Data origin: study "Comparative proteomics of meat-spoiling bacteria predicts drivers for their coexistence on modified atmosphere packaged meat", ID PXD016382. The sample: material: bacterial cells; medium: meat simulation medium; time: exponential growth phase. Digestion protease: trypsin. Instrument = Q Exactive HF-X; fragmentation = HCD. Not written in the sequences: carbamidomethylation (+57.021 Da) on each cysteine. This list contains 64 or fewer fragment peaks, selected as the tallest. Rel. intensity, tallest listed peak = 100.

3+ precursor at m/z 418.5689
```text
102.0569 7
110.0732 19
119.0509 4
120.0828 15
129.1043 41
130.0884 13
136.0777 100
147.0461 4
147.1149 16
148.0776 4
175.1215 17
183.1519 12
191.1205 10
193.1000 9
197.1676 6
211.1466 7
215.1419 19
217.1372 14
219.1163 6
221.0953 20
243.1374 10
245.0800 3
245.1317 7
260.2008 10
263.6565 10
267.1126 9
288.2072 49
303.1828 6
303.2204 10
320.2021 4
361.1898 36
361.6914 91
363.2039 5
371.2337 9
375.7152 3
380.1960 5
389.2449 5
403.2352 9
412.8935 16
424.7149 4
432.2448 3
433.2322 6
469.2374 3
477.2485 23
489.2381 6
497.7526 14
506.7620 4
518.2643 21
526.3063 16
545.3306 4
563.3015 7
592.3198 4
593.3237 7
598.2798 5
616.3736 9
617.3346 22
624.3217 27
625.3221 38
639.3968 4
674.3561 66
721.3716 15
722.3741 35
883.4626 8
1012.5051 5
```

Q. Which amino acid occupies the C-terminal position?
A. That is lysine (K).

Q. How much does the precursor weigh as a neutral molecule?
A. 1252.685 Da = 3 × (m/z − 1.00728).

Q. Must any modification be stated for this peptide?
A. No, none.

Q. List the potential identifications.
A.
1. KLEDEIHELK (prob. 99%)

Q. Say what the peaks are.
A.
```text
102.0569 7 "E immonium"
110.0732 19 "H immonium"
119.0509 4 "none"
120.0828 15 "none"
129.1043 41 "y1-18"
130.0884 13 "y1-17"
136.0777 100 "none"
147.0461 4 "none"
147.1149 16 "y1"
148.0776 4 "none"
175.1215 17 "none"
183.1519 12 "none"
191.1205 10 "none"
193.1000 9 "none"
197.1676 6 "none"
211.1466 7 "none"
215.1419 19 "none"
217.1372 14 "none"
219.1163 6 "none"
221.0953 20 "none"
243.1374 10 "none"
245.0800 3 "none"
245.1317 7 "none"
260.2008 10 "y2"
263.6565 10 "y4(2+)"
267.1126 9 "none"
288.2072 49 "none"
303.1828 6 "none"
303.2204 10 "none"
320.2021 4 "y5(2+)"
361.1898 36 "none"
361.6914 91 "none"
363.2039 5 "none"
371.2337 9 "b3"
375.7152 3 "y6-18(2+)"
380.1960 5 "none"
389.2449 5 "y3"
403.2352 9 "none"
412.8935 16 "p-17(3+)"
424.7149 4 "b7-17(2+)"
432.2448 3 "none"
433.2322 6 "b7(2+)"
469.2374 3 "b4-17"
477.2485 23 "none"
489.2381 6 "b8-17(2+)"
497.7526 14 "b8(2+)"
506.7620 4 "y8(2+)"
518.2643 21 "none"
526.3063 16 "y4"
545.3306 4 "none"
563.3015 7 "y9(2+)"
592.3198 4 "none"
593.3237 7 "none"
598.2798 5 "b5-17"
616.3736 9 "none"
617.3346 22 "none"
624.3217 27 "none"
625.3221 38 "none"
639.3968 4 "y5"
674.3561 66 "none"
721.3716 15 "none"
722.3741 35 "none"
883.4626 8 "y7"
1012.5051 5 "y8"
```
Probable second peptide in the scan: YGVDDIR, 2+, precursor 419.21. Ions: y1 = 175.12 | b2 = 221.10 | y2 = 288.21 | y3 = 403.24 | y4 = 518.26 | y5 = 617.33 | y6 = 674.36